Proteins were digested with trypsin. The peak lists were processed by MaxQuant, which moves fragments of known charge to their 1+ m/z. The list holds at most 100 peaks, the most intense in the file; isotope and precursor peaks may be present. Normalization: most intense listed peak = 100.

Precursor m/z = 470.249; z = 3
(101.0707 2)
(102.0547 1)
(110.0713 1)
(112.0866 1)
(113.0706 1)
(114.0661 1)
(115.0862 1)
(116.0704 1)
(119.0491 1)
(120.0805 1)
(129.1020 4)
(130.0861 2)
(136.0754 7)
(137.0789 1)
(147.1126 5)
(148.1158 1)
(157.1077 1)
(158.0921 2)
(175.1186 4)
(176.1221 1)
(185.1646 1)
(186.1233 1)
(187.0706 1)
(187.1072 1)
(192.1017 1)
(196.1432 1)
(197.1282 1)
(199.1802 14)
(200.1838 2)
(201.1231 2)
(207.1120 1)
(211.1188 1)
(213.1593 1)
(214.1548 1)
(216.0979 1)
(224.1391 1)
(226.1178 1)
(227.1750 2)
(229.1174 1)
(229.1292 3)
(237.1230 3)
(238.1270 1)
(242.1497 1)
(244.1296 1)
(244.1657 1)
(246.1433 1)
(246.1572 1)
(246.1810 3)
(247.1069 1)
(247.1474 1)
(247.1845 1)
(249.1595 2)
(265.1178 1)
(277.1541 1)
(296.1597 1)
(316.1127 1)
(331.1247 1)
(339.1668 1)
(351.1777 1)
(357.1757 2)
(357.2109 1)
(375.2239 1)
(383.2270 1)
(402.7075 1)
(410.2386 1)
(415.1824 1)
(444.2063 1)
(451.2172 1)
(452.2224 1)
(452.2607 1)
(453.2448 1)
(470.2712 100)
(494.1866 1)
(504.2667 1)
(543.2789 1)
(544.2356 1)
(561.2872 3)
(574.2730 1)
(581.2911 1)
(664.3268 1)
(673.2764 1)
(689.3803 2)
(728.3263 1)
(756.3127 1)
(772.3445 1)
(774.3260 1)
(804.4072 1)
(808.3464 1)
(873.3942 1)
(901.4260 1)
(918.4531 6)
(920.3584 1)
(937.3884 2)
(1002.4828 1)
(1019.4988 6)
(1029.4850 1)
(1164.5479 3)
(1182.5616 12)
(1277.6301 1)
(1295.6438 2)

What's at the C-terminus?
K = lysine.

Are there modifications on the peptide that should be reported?
None to report.

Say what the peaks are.
147.1126 [y1 +K]; 246.1810 [y2 +V]; 375.2239 [y3 +E]; 504.2667 [y4 +E]; 561.2872 [y5 +G]; 689.3803 [y6 +K]; 804.4072 [y7 +D]; 402.7075 [y7++]; 918.4531 [y8 +N]; 1019.4988 [y9 +T]; 1182.5616 [y10 +Y]; 1295.6438 [y11 +I]; 227.1750 [b2 +LI]; 129.1020 [y1-H2O]; 130.0861 [y1-NH3]; 357.2109 [y3-H2O]; 543.2789 [y5-H2O]; 901.4260 [y8-NH3]; 451.2172 [y8-NH3++]; 1164.5479 [y10-H2O]; 1277.6301 [y11-H2O]; 199.1802 [a2]; 186.1233 [int(KG)]; 187.0706 [int(GE)]; 201.1231 [int(EV-CO)]; 216.0979 [int(TN)]; 229.1174 [int(EV)]; 237.1230 [int(YT-CO)]; 244.1296 [int(DK)]; 247.1069 [int(YT-H2O)]; 249.1595 [int(IY-CO)]; 265.1178 [int(YT)]; 277.1541 [int(IY)]; 316.1127 [int(GEE)]; 331.1247 [int(TND)]; 415.1824 [int(GEEV)]; 444.2063 [int(KGEE)]; 494.1866 [int(YTND)]; 102.0547 [Imm-E]; 136.0754 [Imm-Y]; 137.0789 [Imm-Y 13C]; 148.1158 [y1 13C]; 200.1838 [a2 13C]; 238.1270 [int(YT-CO) 13C]; 247.1845 [y2 13C]

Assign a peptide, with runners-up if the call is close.
LIYTNDKGEEVK
Est. probability: 0.99

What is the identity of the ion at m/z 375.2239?
m/z 375.2239 is due to y3, that is, the last 3 residues (EVK), charge 1+.